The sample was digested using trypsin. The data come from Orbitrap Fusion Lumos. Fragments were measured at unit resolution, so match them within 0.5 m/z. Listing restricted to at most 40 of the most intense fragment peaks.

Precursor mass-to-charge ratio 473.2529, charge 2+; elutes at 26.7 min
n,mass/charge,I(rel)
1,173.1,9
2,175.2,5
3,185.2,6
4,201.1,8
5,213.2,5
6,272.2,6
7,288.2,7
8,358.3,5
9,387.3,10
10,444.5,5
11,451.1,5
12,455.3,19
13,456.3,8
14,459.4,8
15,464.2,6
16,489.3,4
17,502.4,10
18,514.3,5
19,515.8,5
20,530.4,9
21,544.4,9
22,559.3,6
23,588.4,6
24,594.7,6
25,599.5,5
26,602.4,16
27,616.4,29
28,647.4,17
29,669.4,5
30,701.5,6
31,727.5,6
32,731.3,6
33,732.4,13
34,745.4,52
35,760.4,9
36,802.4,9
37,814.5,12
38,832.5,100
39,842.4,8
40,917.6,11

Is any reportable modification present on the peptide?
No modifications to list.

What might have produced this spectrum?
LSENDVLR, very strong, 99%

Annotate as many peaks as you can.
173.1 -> a2, 175.2 -> y1, 201.1 -> b2, 288.2 -> y2, 387.3 -> y3, 502.4 -> y4, 559.3 -> b5, 616.4 -> y5, 727.5 -> y6-18, 745.4 -> y6, 814.5 -> y7-18, 832.5 -> y7

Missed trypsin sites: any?
Zero.

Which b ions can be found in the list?
b2 and b5.

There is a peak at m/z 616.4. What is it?
Assignment for m/z 616.4: y5, i.e. the last 5 residues (NDVLR), charge 1+.

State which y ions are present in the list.
y1, y2, y3, y4, y5, y6 and y7.